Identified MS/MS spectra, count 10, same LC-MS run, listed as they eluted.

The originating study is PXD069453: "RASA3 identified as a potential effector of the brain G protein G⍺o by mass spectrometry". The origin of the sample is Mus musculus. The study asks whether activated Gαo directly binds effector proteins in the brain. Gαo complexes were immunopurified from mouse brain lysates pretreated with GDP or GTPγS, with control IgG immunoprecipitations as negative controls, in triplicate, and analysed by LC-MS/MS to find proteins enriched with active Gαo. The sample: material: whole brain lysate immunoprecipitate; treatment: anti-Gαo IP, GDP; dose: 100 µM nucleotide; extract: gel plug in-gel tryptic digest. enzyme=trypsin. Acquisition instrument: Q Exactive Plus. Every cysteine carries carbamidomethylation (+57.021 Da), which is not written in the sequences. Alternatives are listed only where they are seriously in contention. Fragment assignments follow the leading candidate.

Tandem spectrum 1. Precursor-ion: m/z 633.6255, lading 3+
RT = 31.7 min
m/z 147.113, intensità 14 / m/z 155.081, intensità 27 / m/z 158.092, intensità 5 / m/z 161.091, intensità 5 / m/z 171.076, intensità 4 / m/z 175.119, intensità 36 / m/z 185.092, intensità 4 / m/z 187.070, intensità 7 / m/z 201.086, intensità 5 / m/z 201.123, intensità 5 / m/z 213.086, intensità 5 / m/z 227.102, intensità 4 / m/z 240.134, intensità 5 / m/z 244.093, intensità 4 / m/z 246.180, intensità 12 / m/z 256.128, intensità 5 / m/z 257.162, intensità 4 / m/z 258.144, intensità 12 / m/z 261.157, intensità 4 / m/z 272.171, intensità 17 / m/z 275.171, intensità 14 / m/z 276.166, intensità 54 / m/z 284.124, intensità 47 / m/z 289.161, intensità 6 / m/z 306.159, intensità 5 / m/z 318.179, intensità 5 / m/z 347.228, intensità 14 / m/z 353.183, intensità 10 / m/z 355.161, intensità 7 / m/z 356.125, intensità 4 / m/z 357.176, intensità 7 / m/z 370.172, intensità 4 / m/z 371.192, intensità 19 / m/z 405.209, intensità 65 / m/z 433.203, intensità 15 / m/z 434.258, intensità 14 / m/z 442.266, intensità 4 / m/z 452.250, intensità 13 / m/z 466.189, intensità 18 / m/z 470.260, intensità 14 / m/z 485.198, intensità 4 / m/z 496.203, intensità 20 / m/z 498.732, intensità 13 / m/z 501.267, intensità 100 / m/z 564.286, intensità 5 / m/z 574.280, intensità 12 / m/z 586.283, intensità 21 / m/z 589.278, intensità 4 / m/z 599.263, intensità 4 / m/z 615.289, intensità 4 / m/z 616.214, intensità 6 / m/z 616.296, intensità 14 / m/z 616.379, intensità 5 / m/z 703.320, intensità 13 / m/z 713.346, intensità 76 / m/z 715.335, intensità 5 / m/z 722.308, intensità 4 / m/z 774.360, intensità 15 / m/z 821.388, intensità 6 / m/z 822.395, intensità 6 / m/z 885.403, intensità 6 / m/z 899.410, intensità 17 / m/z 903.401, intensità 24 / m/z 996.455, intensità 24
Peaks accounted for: 147.113 is y1 +K; 275.171 is y2 +Q; 501.267 is y4 +PE; 616.296 is y5 +D; 713.346 is y6 +P; 357.176 is y6^2+; 899.410 is y8 +GE; 996.455 is y9 +P; 498.732 is y9^2+; 574.280 is b5; 703.320 is b6 +E; 774.360 is b7 +A; 903.401 is b8 +E; 257.162 is y2-H2O; 258.144 is y2-NH3; 599.263 is y5-NH3; 171.076 is b2-H2O; 885.403 is b8-H2O; 161.091 is a2; 155.081 is PG internal; 185.092 is PD-CO internal; 187.070 is GE internal; 201.086 is EA internal; 213.086 is PD internal; 227.102 is EP internal; 284.124 is EPG internal; 355.161 is PEQ internal; 496.203 is PGEPD internal
Putative peptide: STEKQEAEPGEPDPEQK
Chance of being right: 99%
Other candidates: none found
Matched intensity: 54%; Precursor neutral mass: 1897.855 Da

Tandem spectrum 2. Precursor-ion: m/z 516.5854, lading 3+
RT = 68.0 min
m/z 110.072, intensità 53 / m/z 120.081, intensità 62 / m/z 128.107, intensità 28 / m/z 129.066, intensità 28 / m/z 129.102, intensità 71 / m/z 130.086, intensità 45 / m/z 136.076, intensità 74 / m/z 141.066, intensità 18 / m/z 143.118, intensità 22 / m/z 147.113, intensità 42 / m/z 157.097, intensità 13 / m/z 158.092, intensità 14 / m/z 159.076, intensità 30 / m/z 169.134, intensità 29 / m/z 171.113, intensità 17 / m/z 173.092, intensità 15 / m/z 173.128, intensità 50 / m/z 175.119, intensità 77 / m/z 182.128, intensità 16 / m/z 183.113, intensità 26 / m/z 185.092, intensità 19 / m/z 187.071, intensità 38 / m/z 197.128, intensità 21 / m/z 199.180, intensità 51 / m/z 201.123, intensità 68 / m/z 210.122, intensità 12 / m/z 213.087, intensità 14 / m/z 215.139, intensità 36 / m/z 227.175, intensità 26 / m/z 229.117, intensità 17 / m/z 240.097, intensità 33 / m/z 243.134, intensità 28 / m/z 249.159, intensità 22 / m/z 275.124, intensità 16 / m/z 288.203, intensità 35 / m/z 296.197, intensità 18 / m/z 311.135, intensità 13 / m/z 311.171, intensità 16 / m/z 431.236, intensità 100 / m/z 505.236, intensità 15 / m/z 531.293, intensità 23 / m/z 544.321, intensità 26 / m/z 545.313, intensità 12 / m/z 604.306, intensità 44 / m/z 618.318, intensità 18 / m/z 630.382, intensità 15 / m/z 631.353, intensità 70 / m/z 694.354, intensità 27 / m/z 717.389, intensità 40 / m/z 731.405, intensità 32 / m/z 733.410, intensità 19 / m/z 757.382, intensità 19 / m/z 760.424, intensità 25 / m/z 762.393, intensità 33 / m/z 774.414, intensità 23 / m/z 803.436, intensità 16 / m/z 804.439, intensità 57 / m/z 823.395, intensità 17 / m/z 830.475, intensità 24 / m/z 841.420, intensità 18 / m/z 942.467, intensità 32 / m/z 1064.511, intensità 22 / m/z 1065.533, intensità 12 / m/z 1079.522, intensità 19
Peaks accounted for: 175.119 is y1 +R; 431.236 is y4 +GQA; 544.321 is y5 +I; 631.353 is y6 +S; 762.393 is y7 +M; 1064.511 is y10 +NST; 187.071 is b2 +GE; 158.092 is y1-NH3; 159.076 is a2; 311.171 is PVN internal
Putative peptide: GETPVNSTMSIGQAR
Chance of being right: 99%
Other candidates: none found
Matched intensity: 22%; Precursor neutral mass: 1546.734 Da

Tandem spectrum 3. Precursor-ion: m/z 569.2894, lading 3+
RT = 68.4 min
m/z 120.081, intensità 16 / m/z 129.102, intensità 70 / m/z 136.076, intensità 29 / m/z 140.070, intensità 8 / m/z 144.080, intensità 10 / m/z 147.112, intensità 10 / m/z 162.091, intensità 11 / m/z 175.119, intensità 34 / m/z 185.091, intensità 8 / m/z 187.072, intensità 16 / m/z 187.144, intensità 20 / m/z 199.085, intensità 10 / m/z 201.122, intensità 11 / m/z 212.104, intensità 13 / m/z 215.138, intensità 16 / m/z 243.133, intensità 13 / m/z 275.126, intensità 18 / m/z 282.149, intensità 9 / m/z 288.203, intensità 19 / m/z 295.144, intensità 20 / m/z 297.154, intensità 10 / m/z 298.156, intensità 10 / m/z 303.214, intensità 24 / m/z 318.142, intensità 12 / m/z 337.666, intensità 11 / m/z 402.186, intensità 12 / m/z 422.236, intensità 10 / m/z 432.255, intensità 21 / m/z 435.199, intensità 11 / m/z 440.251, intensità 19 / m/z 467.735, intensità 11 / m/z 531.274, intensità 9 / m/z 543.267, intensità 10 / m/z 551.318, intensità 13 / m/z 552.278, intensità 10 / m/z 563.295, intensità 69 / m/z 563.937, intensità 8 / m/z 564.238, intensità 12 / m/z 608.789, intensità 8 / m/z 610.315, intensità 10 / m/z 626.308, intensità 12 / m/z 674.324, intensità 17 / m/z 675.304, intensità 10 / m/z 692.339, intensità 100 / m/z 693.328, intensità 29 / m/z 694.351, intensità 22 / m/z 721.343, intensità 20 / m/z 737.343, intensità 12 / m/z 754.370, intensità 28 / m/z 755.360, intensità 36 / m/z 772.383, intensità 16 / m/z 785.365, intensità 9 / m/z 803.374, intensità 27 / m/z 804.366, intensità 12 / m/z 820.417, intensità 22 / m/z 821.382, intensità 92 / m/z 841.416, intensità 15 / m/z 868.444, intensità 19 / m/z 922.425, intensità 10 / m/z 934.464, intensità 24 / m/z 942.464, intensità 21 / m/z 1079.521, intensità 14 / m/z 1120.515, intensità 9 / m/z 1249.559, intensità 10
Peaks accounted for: 147.112 is y1 +K; 303.214 is y2 +R; 432.255 is y3 +E; 563.295 is y4 +M; 282.149 is y4^2+; 692.339 is y5 +E; 821.382 is y6 +E; 934.464 is y7 +L; 467.735 is y7^2+; 1120.515 is y9 +GE; 1249.559 is y10 +E; 772.383 is b7; 129.102 is y1-H2O; 674.324 is y5-H2O; 675.304 is y5-NH3; 337.666 is y5-H2O^2+; 803.374 is y6-H2O; 804.366 is y6-NH3; 402.186 is y6-H2O^2+; 212.104 is b2-H2O; 440.251 is b4-NH3; 626.308 is b6-NH3; 754.370 is b7-H2O; 755.360 is b7-NH3; 868.444 is b8-NH3; 187.072 is EG internal; 215.138 is EL-CO internal; 243.133 is EL internal
Putative peptide: QTKVEGELEEMERK
Chance of being right: 90%
Other candidates: none found
Matched intensity: 58%; Precursor neutral mass: 1704.846 Da

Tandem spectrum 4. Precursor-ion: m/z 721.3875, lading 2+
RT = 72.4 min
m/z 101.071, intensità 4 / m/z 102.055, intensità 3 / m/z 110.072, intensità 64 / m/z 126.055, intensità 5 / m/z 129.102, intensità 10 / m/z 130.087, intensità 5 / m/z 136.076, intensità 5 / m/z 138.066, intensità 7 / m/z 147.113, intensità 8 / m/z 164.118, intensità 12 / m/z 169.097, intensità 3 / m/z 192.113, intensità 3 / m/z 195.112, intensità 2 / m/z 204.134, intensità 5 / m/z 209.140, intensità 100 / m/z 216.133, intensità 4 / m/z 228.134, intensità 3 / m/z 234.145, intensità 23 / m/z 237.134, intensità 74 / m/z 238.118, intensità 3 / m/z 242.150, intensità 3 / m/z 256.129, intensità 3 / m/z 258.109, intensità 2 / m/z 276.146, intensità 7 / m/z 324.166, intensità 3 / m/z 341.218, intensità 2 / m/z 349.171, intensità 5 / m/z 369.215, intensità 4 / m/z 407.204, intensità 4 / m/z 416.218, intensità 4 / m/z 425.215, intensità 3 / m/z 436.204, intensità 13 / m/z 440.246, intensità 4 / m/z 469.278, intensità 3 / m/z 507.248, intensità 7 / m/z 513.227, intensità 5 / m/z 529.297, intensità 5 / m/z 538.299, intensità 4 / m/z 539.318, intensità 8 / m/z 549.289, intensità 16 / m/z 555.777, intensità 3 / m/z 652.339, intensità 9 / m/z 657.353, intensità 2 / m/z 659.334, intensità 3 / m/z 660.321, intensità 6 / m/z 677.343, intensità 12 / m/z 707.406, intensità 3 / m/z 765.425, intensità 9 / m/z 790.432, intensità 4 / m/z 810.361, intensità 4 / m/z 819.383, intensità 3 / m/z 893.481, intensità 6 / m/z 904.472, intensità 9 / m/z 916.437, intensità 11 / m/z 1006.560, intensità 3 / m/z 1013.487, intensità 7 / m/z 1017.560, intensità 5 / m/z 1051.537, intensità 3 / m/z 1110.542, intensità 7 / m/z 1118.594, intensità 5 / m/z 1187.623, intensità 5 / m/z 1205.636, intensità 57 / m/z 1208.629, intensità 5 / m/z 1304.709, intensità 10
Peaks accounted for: 147.113 is y1 +K; 234.145 is y2 +S; 349.171 is y3 +D; 436.204 is y4 +S; 549.289 is y5 +L; 677.343 is y6 +Q; 790.432 is y7 +I; 904.472 is y8 +N; 1017.560 is y9 +L; 1118.594 is y10 +T; 1205.636 is y11 +S; 1304.709 is y12 +V; 237.134 is b2 +HV; 324.166 is b3 +S; 425.215 is b4 +T; 538.299 is b5 +L; 652.339 is b6 +N; 765.425 is b7 +I; 893.481 is b8 +Q; 1006.560 is b9 +L; 1208.629 is b11 +SD; 129.102 is y1-H2O; 130.087 is y1-NH3; 216.133 is y2-H2O; 659.334 is y6-H2O; 660.321 is y6-NH3; 1187.623 is y11-H2O; 407.204 is b4-H2O; 209.140 is a2; 228.134 is LN internal; 242.150 is IQ internal; 341.218 is LNI internal; 469.278 is LNIQ internal; 101.071 is immonium Q; 110.072 is immonium H
Putative peptide: HVSTLNIQLSDSK
Chance of being right: 99%
Other candidates: none found
Matched intensity: 78%; Precursor neutral mass: 1440.760 Da
Likely co-fragmented peptide: VPSALAPASQEPPPAASAEADGK (3+, m/z 721.03): 204.134 is y2; 539.318 is b6; 707.406 is b8; 819.383 is y9; 916.437 is y10; 1013.487 is y11; 1051.537 is b11; 1110.542 is y12

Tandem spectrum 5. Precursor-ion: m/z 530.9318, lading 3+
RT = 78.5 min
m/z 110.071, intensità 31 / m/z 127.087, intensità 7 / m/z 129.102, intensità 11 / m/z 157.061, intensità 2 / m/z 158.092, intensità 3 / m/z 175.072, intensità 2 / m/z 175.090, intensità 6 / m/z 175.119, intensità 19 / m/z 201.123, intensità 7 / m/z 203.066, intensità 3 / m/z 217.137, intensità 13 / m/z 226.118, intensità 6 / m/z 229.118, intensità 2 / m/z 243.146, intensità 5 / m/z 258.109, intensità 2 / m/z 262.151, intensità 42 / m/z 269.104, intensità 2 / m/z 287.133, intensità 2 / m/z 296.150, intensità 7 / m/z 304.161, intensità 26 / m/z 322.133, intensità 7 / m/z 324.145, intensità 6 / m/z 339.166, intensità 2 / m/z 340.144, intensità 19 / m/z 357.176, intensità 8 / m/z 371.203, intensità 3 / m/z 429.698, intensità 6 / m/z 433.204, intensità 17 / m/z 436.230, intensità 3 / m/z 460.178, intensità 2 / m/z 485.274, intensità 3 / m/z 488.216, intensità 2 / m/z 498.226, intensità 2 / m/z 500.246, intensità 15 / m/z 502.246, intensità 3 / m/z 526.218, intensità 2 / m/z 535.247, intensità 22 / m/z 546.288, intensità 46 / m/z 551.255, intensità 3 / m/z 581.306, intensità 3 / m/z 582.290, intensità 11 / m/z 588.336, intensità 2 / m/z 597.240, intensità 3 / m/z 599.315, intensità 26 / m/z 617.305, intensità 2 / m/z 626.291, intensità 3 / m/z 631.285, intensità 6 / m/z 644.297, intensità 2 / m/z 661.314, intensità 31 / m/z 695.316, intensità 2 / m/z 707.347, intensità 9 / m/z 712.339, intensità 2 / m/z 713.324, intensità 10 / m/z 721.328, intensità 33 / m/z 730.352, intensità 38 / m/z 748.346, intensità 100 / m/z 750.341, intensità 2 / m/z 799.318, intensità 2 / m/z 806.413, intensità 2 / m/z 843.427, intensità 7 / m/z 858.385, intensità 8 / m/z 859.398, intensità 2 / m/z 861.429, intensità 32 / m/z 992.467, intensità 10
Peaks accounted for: 175.119 is y1 +R; 304.161 is y2 +E; 433.204 is y3 +E; 546.288 is y4 +L; 661.314 is y5 +D; 748.346 is y6 +S; 861.429 is y7 +I; 992.467 is y8 +M; 243.146 is b2 +NK; 371.203 is b3 +Q; 500.246 is b4 +E; 599.315 is b5 +V; 730.352 is b6 +M; 158.092 is y1-NH3; 287.133 is y2-NH3; 226.118 is b2-NH3; 581.306 is b5-H2O; 582.290 is b5-NH3; 712.339 is b6-H2O; 713.324 is b6-NH3; 175.072 is SD-CO internal; 201.123 is IS internal; 203.066 is SD internal; 229.118 is EV internal; 258.109 is QE internal; 339.166 is QEV-H2O internal; 357.176 is QEV internal; 485.274 is KQEV internal; 488.216 is QEVM internal
Putative peptide: NKQEVMISDLEER
Chance of being right: 99%
Other candidates: none found
Matched intensity: 61%; Precursor neutral mass: 1589.774 Da

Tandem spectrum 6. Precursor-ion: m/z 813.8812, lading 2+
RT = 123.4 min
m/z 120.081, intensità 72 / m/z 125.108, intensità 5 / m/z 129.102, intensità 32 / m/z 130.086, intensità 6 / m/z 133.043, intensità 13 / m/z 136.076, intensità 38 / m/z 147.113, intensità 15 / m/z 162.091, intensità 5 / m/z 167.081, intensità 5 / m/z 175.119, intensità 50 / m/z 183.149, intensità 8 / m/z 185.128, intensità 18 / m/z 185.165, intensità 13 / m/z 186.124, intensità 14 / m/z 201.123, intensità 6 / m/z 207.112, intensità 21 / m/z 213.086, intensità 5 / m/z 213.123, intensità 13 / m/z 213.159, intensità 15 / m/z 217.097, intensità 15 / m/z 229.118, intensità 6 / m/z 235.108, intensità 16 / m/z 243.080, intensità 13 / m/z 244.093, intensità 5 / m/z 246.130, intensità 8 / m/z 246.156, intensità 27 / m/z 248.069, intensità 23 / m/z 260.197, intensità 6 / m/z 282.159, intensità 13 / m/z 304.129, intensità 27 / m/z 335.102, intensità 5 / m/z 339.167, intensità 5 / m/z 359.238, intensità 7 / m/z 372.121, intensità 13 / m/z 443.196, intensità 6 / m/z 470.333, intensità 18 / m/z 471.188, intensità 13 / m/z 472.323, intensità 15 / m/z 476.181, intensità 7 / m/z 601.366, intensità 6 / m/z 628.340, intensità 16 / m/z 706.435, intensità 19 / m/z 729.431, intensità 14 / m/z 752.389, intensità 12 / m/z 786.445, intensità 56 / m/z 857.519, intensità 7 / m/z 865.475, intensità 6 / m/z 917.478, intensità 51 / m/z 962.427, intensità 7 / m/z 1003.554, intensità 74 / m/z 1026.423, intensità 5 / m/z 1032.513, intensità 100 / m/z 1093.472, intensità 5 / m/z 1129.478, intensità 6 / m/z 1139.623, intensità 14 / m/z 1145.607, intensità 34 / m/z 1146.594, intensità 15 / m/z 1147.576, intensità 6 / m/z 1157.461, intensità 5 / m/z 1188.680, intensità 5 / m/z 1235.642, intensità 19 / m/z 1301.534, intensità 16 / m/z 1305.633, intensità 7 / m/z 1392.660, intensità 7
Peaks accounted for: 175.119 is y1 +R; 246.156 is y2 +A; 359.238 is y3 +L; 472.323 is y4 +L; 601.366 is y5 +E; 729.431 is y6 +Q; 786.445 is y7 +G; 917.478 is y8 +M; 1032.513 is y9 +D; 1145.607 is y10 +I; 1305.633 is y11 +C; 1392.660 is y12 +S; 235.108 is b2 +FS; 217.097 is b2-H2O; 304.129 is b3-H2O; 207.112 is a2; 185.128 is LA internal; 201.123 is ID-CO internal; 229.118 is ID internal; 248.069 is SC internal; 335.102 is SSC internal; 476.181 is SCID internal; 120.081 is immonium F; 133.043 is immonium C(cam)
Putative peptide: FSSCIDMGQELLAR
Chance of being right: 99%
Other candidates: none found
Matched intensity: 54%; Precursor neutral mass: 1625.748 Da

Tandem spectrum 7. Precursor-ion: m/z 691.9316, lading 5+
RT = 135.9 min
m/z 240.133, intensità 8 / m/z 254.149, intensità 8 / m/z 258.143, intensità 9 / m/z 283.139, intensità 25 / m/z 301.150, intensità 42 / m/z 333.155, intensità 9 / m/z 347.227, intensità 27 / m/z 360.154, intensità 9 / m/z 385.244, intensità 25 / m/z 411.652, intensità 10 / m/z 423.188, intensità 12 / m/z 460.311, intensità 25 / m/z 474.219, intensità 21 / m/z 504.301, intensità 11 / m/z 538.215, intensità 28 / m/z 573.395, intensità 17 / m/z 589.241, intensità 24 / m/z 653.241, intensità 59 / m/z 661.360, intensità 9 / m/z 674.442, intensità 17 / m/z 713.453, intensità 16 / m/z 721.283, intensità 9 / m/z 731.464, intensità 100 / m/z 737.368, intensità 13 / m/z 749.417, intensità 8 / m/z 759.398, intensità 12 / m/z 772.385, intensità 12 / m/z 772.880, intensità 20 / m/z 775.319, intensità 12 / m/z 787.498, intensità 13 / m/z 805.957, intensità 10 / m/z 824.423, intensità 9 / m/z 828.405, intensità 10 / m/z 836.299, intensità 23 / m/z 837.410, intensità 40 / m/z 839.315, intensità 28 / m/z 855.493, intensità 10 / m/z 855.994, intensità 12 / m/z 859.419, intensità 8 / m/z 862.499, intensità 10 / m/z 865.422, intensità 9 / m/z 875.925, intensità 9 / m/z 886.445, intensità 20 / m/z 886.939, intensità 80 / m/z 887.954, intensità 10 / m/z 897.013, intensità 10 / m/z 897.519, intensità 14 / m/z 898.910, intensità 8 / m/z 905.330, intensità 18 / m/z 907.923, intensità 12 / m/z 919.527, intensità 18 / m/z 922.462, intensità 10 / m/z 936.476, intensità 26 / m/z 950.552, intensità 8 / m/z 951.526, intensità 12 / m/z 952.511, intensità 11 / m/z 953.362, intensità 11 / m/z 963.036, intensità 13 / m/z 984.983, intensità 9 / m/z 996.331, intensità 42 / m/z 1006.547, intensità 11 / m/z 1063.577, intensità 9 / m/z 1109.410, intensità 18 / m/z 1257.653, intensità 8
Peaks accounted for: 347.227 is y3 +ISK; 460.311 is y4 +L; 573.395 is y5 +L; 674.442 is y6 +T; 731.464 is y7 +G; 862.499 is y8 +M; 919.527 is y9 +G; 1006.547 is y10 +S; 1063.577 is y11 +G; 258.143 is b2 +KE; 474.219 is b4 +SE; 721.283 is b6 +SC; 836.299 is b7 +D; 996.331 is b8 +C; 1109.410 is b9 +L; 713.453 is y7-H2O; 759.398 is y17-H2O^2+; 240.133 is b2-H2O; 333.155 is QGF internal; 385.244 is GTLL internal
Putative peptide: KESESCDCLQGFQLTHSLGGGTGSGMGTLLISK
Chance of being right: 90%
Other candidates: none found
Matched intensity: 36%; Precursor neutral mass: 3454.622 Da

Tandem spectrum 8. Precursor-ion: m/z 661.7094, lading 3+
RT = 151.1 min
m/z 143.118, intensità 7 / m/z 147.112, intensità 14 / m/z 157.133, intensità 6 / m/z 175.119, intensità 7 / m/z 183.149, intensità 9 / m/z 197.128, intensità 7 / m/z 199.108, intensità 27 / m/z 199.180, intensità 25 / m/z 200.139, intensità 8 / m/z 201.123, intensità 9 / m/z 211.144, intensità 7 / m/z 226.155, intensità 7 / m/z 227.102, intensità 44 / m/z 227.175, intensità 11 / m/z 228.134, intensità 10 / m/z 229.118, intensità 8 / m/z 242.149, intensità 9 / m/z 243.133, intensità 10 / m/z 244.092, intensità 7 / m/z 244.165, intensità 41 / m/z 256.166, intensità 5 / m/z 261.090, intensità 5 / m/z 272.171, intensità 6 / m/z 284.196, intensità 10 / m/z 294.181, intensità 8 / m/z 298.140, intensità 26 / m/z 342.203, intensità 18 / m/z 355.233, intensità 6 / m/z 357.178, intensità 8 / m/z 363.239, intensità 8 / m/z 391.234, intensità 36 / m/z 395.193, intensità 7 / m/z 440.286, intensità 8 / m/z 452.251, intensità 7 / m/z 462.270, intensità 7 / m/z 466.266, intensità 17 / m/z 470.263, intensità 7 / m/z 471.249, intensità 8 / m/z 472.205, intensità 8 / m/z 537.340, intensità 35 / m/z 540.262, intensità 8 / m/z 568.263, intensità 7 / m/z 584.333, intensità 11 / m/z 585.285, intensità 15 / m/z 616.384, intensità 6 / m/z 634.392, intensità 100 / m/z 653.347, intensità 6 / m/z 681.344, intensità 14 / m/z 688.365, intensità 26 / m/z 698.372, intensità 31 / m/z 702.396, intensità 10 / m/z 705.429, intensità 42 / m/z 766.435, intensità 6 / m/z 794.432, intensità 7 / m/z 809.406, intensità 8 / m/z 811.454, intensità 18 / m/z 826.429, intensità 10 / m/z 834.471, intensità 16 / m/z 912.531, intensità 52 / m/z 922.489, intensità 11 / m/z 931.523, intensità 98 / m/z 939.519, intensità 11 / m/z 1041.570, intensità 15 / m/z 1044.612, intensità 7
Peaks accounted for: 147.112 is y1 +K; 244.165 is y2 +P; 440.286 is y4 +PV; 537.340 is y5 +P; 634.392 is y6 +P; 705.429 is y7 +A; 834.471 is y8 +E; 931.523 is y9 +P; 466.266 is y9^2+; 1044.612 is y10 +I; 227.175 is b2 +LL; 342.203 is b3 +D; 584.333 is b5 +LE; 698.372 is b6 +N; 811.454 is b7 +I; 939.519 is b8 +Q; 226.155 is y2-H2O; 681.344 is b6-NH3; 794.432 is b7-NH3; 922.489 is b8-NH3; 199.180 is a2; 183.149 is IP-CO internal; 197.128 is PV internal; 199.108 is PE-CO internal; 200.139 is NI-CO internal; 201.123 is LD-CO internal; 211.144 is IP internal; 227.102 is PE internal; 228.134 is NI internal; 229.118 is LD internal; 242.149 is IQ internal; 243.133 is LE internal; 244.092 is EN internal; 294.181 is PPV internal; 298.140 is PEA internal; 355.233 is IQI internal; 357.178 is LEN internal; 391.234 is PPPV internal; 395.193 is PEAP internal; 470.263 is LENI internal; 472.205 is DLEN internal
Putative peptide: LLDLENIQIPEAPPPVPK
Chance of being right: 99%
Other candidates: none found
Matched intensity: 77%; Precursor neutral mass: 1982.106 Da

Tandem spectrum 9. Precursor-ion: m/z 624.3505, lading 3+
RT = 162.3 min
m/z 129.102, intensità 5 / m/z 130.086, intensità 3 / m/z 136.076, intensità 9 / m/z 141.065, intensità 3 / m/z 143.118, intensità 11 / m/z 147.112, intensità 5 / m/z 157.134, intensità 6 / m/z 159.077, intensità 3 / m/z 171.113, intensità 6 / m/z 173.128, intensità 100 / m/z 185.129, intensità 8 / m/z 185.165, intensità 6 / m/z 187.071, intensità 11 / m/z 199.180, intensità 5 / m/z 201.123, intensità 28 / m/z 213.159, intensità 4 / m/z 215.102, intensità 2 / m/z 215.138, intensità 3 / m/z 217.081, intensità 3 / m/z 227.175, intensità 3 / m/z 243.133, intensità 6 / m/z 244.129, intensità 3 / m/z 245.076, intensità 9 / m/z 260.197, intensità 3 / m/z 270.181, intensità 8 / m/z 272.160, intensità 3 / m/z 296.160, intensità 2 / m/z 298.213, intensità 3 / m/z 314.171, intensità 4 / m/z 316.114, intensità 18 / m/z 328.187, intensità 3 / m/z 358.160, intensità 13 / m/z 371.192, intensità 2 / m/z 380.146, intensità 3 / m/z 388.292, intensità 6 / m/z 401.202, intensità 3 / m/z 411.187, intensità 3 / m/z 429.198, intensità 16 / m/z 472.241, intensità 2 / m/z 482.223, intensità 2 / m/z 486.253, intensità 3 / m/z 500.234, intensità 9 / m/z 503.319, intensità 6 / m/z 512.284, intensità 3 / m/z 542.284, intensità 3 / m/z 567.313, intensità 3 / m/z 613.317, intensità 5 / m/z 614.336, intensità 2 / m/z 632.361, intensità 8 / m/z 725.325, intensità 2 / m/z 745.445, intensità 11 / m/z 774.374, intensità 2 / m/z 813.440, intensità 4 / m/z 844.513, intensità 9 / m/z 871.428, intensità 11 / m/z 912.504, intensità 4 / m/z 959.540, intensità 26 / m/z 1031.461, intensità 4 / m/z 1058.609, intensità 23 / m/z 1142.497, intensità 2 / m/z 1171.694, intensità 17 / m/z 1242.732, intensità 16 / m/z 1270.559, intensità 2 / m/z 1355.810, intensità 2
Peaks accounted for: 147.112 is y1 +K; 260.197 is y2 +L; 388.292 is y3 +K; 503.319 is y4 +D; 632.361 is y5 +E; 745.445 is y6 +L; 844.513 is y7 +V; 959.540 is y8 +D; 1058.609 is y9 +V; 1171.694 is y10 +L; 1242.732 is y11 +A; 1355.810 is y12 +L; 201.123 is b2 +SL; 272.160 is b3 +A; 813.440 is b8; 912.504 is b9 +V; 129.102 is y1-H2O; 130.086 is y1-NH3; 173.128 is a2; 157.134 is LA-CO internal; 159.077 is AD-CO internal; 185.129 is LA internal; 185.165 is LV-CO internal; 187.071 is AD internal; 213.159 is LV internal; 215.102 is VD internal; 215.138 is EL-CO internal; 217.081 is DE-CO internal; 243.133 is EL internal; 244.129 is DK internal; 245.076 is DE internal; 296.160 is ELA-H2O internal; 298.213 is LAL internal; 314.171 is ELA internal; 316.114 is ADE internal; 328.187 is LVD internal; 358.160 is DEL internal; 429.198 is LADE internal; 486.253 is LEDK internal
Putative peptide: SLADELALVDVLEDKLK
Chance of being right: 99%
Other candidates: none found
Matched intensity: 79%; Precursor neutral mass: 1870.030 Da

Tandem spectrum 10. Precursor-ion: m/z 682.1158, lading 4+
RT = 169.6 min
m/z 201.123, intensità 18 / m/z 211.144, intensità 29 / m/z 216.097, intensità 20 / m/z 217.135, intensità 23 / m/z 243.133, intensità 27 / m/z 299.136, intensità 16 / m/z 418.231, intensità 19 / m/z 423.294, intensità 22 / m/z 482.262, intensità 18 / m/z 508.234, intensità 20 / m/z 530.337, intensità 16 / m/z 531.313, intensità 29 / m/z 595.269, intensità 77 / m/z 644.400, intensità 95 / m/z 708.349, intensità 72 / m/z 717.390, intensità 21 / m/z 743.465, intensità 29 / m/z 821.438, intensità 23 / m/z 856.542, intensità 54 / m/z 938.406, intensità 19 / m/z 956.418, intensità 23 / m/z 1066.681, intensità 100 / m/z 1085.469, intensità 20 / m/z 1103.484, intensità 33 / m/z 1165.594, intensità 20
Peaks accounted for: 418.231 is y4; 531.313 is y5 +I; 644.400 is y6 +L; 743.465 is y7 +V; 856.542 is y8 +L; 1066.681 is y10 +PL; 956.418 is b9; 1103.484 is b10 +F; 201.123 is y2-NH3; 938.406 is b9-H2O; 1085.469 is b10-H2O; 211.144 is PL internal; 216.097 is TN internal; 243.133 is LE internal; 423.294 is VPLL internal
Putative peptide: AVMDHISDSFLETNVPLLVLIEAAK
Chance of being right: 90%
Other candidates: none found
Matched intensity: 64%; Precursor neutral mass: 2724.434 Da